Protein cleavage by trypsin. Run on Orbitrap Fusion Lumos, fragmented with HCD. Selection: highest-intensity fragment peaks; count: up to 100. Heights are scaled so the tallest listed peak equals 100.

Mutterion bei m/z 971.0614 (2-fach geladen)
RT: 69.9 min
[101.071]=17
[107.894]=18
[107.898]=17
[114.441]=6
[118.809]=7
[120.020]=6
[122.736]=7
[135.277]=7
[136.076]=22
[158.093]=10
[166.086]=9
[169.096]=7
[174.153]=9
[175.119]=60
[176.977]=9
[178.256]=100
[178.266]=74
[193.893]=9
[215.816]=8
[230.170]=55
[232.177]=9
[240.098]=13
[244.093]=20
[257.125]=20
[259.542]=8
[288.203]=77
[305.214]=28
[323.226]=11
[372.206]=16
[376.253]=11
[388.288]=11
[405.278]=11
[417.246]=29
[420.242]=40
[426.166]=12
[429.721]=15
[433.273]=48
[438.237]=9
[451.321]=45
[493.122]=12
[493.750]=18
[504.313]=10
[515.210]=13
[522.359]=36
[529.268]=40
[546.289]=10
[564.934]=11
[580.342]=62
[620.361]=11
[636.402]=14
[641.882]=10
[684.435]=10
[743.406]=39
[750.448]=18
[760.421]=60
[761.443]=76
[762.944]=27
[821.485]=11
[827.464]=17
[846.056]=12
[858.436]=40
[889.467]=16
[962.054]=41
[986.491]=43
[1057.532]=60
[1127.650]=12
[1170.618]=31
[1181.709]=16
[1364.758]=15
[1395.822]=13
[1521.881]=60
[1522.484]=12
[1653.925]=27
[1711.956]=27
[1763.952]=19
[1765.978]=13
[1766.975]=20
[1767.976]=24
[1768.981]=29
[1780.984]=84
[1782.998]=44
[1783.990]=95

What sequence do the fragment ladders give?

Precursor m/z = 971.0614, charge = 2+, neutral mass = 1940.108 Da.

For the y series, read from the C-terminus and start from water plus a proton (19.018):
y1 175.119: +156.101 = R
y2 288.203: +113.084 = L/I
y3 417.246: +129.043 = E
y4 546.289: +129.043 = E
y6 760.421: +214.132 = possibly L/I + T
y7 889.467: +129.046 = E
y? 1521.881: +632.414 = an open gap
From the last y ion to the intact peptide (MH+): 419.23 = D with the terminal +304.21

Stepping through the b ions from the N-terminus, beginning from a proton (1.007):
b1 420.242: +419.235 = D with the terminal +304.21
b3 620.361: +200.119 = possibly L/I + S, or T + V
b5 1181.709: +561.348 = possibly E + K(+304.21)
b7 1395.822: +214.113 = possibly D + V, or L/I + T
b9 1653.925: +258.103 = tentatively E + E
From: last b ion; to: whole peptide (MH+ - H2O); difference: 269.18 = possibly L/I + R

The complement of y 889.467 lies 432.29 from b 620.361: K(+304.21)

The steps fix [TMTpro]-D<gap 200.119>K[TMTpro]E<gap 214.113>EELR, where a mass stands for residues that they leave open. L stands for leucine or isoleucine, which have the same mass.

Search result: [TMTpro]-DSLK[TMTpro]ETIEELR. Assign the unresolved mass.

The gap of 200.119 is SL, calculated 200.116.
The gap of 214.113 is TI, calculated 214.132.
Calculated mass 1940.108 Da; observed 1940.108 Da.

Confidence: almost certain
Identified fragments: 175.119 is y1 | 288.203 is y2 | 417.246 is y3 | 546.289 is y4 | 760.421 is y6 | 889.467 is y7 | 1521.881 is y10 | 761.443 is y10²⁺ | 420.242 is b1 | 620.361 is b3 | 1181.709 is b5 | 641.882 is b6²⁺ | 1395.822 is b7 | 762.944 is b8²⁺ | 1653.925 is b9 | 827.464 is b9²⁺ | 158.093 is y1-NH3 | 529.268 is y4-NH3 | 372.206 is y6-NH3²⁺ | 962.054 is precursor-H2O²⁺ | 305.214 is intact tag